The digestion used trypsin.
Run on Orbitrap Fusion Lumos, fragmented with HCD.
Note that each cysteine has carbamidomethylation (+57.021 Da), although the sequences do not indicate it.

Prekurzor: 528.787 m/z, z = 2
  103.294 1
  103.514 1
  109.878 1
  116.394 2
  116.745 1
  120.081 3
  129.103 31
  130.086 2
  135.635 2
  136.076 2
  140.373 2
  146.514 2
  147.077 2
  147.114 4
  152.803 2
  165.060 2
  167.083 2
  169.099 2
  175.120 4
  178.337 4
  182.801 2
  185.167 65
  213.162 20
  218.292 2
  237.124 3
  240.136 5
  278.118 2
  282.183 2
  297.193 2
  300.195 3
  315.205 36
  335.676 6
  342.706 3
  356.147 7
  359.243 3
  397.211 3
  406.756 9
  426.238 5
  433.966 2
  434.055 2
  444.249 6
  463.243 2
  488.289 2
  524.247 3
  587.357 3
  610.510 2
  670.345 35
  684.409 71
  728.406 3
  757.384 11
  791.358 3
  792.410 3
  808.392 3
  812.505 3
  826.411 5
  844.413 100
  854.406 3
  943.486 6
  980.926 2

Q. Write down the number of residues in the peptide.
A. Residue count: 10.

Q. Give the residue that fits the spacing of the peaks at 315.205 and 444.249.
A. gap=129.044; residue=glutamine (Q) with deamidation; residue mass=129.043

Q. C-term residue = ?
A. Lysine (K).

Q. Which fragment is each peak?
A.
147.114 y1
315.205 y3
444.249 y4
670.345 y6
335.676 y6++
757.384 y7
844.413 y8
943.486 y9
213.162 b2
300.195 b3
129.103 y1-H2O
130.086 y1-NH3
297.193 y3-H2O
426.238 y4-H2O
463.243 y9-H2O++
282.183 b3-H2O
185.167 a2
169.099 internal PA
356.147 internal PEQ(deam)

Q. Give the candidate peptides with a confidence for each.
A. LVSSPEQ(deam)PAK 99%

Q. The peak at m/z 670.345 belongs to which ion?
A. It is y6 at m/z 670.345: the last 6 residues (PEQPAK), charge 1+.

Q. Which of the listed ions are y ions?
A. y1, y3, y4, y6, y7, y8 and y9.